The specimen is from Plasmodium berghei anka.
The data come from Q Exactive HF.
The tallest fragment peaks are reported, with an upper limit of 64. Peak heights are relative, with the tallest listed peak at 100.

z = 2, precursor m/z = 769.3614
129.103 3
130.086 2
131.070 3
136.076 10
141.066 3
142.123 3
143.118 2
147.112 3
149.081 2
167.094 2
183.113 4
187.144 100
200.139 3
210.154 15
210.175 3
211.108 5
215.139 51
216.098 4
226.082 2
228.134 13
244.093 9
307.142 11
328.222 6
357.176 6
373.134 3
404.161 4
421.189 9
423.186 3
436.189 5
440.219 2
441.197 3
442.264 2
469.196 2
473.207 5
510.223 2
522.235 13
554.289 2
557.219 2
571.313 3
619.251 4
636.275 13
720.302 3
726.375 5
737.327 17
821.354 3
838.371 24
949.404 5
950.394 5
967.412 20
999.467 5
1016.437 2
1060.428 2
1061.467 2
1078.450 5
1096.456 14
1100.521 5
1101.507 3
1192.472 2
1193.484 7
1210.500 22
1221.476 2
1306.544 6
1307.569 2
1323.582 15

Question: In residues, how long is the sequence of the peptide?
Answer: 13 residues in total.

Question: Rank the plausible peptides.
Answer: TILNEETTNTNC[Carbamidomethyl]K - 99%

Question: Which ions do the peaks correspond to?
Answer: y1 = 147.112, y2 = 307.142, y3 = 421.189, y4 = 522.235, y5 = 636.275, y6 = 737.327, y7 = 838.371, y8 = 967.412, y9 = 1096.456, y10 = 1210.500, y11 = 1323.582, b2 = 215.139, b3 = 328.222, b4 = 442.264, b5 = 571.313, y1-H2O = 129.103, y1-NH3 = 130.086, y3-NH3 = 404.161, y5-NH3 = 619.251, y6-NH3 = 720.302, y7-NH3 = 821.354, y8-H2O = 949.404, y8-NH3 = 950.394, y9-H2O = 1078.450, y10-H2O = 1192.472, y10-NH3 = 1193.484, y11-NH3 = 1306.544, b5-NH3 = 554.289, b9-NH3 = 999.467, b10-NH3 = 1100.521, a2 = 187.144, int LN-CO = 200.139, int TN = 216.098, int NE-H2O = 226.082, int LN = 228.134, int NE = 244.093, int LNE = 357.176, int NEE = 373.134, b10-NH3 iso1 = 1101.507, y11-NH3 iso1 = 1307.569

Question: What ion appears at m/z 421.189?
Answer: The peak at m/z 421.189 comes from y3, that is, the last 3 residues (NCK), charge 1+.